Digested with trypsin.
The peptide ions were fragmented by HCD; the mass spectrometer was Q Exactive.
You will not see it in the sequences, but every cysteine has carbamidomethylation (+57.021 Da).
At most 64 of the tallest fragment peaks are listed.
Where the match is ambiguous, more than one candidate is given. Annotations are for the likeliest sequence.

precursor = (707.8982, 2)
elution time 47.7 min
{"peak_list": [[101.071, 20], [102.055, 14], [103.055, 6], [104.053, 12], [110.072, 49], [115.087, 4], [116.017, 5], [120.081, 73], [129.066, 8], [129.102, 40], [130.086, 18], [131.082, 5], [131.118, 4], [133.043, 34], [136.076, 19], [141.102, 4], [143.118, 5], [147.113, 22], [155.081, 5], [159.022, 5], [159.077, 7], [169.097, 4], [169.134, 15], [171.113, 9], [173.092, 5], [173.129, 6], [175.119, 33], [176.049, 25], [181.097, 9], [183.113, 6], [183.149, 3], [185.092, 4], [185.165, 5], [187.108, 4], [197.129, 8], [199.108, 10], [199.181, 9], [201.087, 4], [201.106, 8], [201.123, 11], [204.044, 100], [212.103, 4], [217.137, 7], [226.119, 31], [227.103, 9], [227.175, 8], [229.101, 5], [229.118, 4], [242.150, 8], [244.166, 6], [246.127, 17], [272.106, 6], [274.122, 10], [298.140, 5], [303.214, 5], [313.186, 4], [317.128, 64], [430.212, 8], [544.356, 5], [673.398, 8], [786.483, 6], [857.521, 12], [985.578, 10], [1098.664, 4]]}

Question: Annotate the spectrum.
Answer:
175.119  y1 +R
303.214  y2 +K
544.356  y4 +QL
673.398  y5 +E
786.483  y6 +I
857.521  y7 +A
985.578  y8 +Q
1098.664  y9 +L
204.044  b1 +[Carbamyl]-C
317.128  b2 +L
430.212  b3 +L
176.049  a1
313.186  int. LQA
101.071  imm. Q
102.055  imm. E
133.043  imm. C(cam)

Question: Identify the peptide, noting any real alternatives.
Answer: [Carbamyl]-CLLQAIEQLKR, probability 90%

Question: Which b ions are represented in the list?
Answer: b1, b2 and b3.

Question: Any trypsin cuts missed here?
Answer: The enzyme failed to cut after K10, giving a count of 1.

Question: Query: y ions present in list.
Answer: y1, y2, y4, y5, y6, y7, y8 and y9.